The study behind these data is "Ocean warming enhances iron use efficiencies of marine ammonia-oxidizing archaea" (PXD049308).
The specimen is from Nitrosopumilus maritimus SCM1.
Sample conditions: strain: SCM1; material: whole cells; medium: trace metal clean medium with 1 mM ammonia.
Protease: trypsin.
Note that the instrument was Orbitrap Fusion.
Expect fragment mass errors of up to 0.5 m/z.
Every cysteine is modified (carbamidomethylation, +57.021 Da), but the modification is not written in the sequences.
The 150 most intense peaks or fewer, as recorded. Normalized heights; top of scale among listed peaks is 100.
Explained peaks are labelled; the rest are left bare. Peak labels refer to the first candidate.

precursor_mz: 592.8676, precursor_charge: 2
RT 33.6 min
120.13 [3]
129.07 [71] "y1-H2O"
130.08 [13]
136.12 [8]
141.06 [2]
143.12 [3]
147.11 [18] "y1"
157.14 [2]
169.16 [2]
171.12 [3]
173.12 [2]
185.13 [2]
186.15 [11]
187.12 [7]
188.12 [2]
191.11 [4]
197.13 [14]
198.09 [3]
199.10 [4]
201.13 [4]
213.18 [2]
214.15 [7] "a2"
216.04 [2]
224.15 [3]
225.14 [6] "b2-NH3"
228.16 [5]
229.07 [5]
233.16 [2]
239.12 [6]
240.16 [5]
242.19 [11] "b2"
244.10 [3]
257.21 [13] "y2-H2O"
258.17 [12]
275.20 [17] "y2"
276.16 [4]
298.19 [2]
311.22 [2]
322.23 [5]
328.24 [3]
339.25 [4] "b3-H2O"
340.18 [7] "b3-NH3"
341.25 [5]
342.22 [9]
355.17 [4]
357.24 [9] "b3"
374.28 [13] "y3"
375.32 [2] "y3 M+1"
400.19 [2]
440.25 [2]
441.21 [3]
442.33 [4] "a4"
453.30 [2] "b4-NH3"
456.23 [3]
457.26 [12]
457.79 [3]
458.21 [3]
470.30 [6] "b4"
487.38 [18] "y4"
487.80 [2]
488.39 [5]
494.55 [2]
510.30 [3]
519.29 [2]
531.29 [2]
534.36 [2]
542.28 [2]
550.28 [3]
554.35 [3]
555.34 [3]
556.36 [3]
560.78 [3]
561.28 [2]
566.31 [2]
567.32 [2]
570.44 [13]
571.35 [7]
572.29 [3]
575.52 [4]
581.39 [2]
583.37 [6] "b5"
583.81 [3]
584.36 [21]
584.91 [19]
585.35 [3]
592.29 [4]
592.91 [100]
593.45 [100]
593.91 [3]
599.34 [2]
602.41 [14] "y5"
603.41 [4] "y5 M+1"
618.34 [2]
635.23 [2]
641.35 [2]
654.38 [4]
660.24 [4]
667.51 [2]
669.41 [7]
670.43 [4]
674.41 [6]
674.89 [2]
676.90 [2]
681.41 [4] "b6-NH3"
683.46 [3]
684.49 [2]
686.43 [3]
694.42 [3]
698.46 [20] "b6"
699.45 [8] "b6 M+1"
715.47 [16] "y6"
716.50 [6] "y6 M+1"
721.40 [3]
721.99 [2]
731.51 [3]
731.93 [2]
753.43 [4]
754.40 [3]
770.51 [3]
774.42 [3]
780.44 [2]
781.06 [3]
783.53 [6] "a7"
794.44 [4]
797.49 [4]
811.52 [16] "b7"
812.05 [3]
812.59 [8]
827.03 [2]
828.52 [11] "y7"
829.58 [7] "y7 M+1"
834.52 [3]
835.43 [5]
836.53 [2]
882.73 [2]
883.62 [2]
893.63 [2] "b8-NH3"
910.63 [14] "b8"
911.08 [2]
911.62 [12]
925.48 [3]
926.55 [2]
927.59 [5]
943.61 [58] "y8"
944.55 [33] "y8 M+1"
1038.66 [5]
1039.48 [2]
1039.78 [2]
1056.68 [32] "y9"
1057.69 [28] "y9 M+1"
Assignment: KIDLLDIVQK (99%)
PTMs: none | Molecular formula: C54H97N13O16 | Monoisotopic mass: 1183.7176 Da | Error: +2.5 ppm | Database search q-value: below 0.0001 | Protein: Roadblock/LC7 family protein (Nmar_0756, A9A4G3) | Residues: 5-14 | Species: Nitrosopumilus maritimus | Neutral mass: 1183.721 Da | Order taken from the database: none